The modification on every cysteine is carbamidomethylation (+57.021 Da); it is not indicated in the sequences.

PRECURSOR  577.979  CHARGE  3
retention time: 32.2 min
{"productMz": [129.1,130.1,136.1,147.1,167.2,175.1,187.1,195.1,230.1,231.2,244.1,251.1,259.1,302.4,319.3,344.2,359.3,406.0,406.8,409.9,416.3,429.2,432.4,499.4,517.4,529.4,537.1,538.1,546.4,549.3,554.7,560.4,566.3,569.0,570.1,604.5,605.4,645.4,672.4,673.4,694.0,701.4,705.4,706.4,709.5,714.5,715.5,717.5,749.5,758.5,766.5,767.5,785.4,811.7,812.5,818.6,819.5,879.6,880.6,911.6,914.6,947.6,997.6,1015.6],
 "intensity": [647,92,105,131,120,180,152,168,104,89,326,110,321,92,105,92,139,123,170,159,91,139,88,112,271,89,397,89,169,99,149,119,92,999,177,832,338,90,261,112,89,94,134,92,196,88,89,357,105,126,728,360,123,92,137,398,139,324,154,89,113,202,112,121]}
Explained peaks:
mz,ion
175.1,y1 +R
416.3,y3 +LK
517.4,y4 +T
604.5,y5 +S
717.5,y6 +L
359.3,y6++
818.6,y7 +T
409.9,y7++
947.6,y8 +E
645.4,y11++ +NDL
709.5,y12++ +Q
672.4,b6
785.4,b7 +L
914.6,b8 +E
1015.6,b9 +T
715.5,b13++
997.6,b9-H2O
499.4,y4-H2O or b9-H2O++
605.4,y5 13C
673.4,b6 13C
819.5,y7 13C
Best hit: AKDQNDLETLSTLKR [0.99]
Mods: none
Molecular formula: C72H126N22O27
Monoisotopic mass: 1730.9163 Da
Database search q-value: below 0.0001
Order taken from the database: A1-D3, N5-D6

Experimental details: Derived from Toxoplasma gondii. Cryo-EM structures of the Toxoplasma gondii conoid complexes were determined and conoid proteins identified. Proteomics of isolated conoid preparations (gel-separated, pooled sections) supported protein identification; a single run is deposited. The proteins were cleaved with trypsin. Instrument of acquisition: Orbitrap Eclipse. Fragment m/z values are accurate only to about 0.5.